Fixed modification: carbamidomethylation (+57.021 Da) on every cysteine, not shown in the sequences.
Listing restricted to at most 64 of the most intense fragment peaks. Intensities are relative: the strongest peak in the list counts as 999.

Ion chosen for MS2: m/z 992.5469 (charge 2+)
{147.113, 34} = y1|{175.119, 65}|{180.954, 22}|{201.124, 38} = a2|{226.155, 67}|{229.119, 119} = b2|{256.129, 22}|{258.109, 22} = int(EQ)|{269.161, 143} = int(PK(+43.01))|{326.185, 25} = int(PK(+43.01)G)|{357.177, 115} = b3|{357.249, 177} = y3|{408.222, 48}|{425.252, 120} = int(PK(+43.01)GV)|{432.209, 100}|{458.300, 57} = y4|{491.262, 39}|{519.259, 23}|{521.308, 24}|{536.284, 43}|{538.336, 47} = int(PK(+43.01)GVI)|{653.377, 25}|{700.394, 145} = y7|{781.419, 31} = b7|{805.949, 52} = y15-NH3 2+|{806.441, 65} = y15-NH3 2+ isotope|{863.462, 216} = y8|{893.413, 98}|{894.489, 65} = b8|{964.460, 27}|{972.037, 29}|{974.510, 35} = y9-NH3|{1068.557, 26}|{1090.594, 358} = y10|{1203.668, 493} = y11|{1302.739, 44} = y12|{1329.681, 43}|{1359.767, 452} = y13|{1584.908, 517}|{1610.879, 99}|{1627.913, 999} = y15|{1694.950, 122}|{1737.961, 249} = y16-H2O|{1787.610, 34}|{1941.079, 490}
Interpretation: VEQPK(+43.01)GVIVQYGGQTPLK [90%]
Theoretical neutral mass: 1983.0789 Da
Mass error: +0.2 ppm
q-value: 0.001
Protein match: Carbamoyl phosphate synthase large chain (carB, P38100)
Taxon: Pseudomonas aeruginosa
Neutral mass: 1983.079 Da
Order not fixed by the main ion series: V1-E2, P4-K5, V9-Q10, G12-Q14, P16-L17

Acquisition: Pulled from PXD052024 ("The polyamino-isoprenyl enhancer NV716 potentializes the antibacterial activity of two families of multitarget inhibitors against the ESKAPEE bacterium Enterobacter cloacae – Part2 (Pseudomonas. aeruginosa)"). In terms of species, the sample is from Pseudomonas aeruginosa BWHPSA046. Lysate (1 mg/mL) incubated with CyC32yne 200 µM or DMSO overnight; click reaction with desthiobiotin-PEG3-azide; acetone precipitation; streptavidin enrichment; in-gel trypsin digestion; nanoLC-MS/MS on Q Exactive Plus (HCD). Peptides were produced with trypsin as the protease. Spectrometer: Q Exactive Plus. Where isotope peaks gave a fragment's charge, it was converted to its singly charged m/z.